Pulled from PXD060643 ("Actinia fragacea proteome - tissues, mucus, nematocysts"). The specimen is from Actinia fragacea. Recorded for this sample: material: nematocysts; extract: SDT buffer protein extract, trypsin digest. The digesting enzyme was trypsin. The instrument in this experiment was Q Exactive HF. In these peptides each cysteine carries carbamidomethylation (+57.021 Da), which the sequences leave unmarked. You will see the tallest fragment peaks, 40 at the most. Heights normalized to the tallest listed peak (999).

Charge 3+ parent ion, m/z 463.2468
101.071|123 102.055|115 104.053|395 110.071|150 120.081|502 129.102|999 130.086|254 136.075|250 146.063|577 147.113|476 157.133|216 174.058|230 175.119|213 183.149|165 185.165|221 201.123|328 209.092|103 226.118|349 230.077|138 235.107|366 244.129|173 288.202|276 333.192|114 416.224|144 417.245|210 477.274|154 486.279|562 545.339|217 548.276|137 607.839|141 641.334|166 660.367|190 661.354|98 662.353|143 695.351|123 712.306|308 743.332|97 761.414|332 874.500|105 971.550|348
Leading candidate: (+42.01)-MDKPLTDKEIR
Probability correct: 99%
Alternative assignments: none close
PTMs: acetylation on the N-terminus | Elemental formula: C59H102N16O20S | Monoisotopic mass: 1386.7177 Da | Matched intensity: 41% | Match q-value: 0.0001 | Measured neutral mass: 1386.719 Da
Annotation: y1 175.119 | y2 288.202 | y3 417.245 | y4 545.339 | y5 660.367 | y6 761.414 | y7 874.500 | y8 971.550 | y8^2 486.279 | y10^2 607.839 | b1 174.058 | b3^2 209.092 | y8-H2O^2 477.274 | a1 146.063 | Imm-E 102.055 | Imm-M 104.053